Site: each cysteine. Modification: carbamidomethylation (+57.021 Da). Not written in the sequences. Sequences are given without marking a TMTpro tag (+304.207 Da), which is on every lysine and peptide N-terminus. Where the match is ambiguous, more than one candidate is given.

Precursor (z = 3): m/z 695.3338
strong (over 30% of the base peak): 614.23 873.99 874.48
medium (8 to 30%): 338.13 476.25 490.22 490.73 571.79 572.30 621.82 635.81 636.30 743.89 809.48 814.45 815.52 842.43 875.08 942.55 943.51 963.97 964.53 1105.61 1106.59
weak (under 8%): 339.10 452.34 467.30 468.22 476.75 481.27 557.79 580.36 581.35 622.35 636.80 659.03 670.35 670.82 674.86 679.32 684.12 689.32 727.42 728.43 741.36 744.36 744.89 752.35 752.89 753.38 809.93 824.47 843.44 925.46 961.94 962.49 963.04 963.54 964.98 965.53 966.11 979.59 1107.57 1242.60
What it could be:
- FECTHYQSFLEYR	0.99
Modified residues: only the fixed ones; Elemental formula: C89[13C]7H135N21[15N]2O27S; Calculated monoisotopic mass: 2082.9794 Da; Mass error: +0.1 ppm; Matched intensity: 49%; Bonds covered: 11 of 12; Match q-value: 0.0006; Neutral mass: 2082.980 Da; Order not fixed by the main ion series: Y12-R13
Identified fragments:
338.13  y2
452.34  b1
467.30  y3
490.22  b5^2
571.79  b6^2
580.36  y4
581.35  b2
621.82  y9^2
635.81  b7^2
679.32  b8^2
727.42  y5
728.43  y5 M+1
741.36  b3
752.35  y11^2
809.48  b10^2
814.45  y6
815.52  y6 M+1
824.47  b4-H2O
842.43  b4
843.44  b4 M+1
873.99  b11^2
925.46  y7-NH3
942.55  y7
943.51  y7 M+1
979.59  b5
1105.61  y8
1106.59  y8 M+1
1242.60  y9

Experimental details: In terms of species, the sample is from Macaca mulatta. Recorded for this sample: run type: fraction series; material: seminal fluid; mixed conditions: pre-THC, moderate THC, heavy THC and post-discontinuation samples plus pooled reference. Peptides were produced with trypsin as the protease. Note that the instrument was Orbitrap Fusion. Fragment m/z values are accurate only to about 0.5.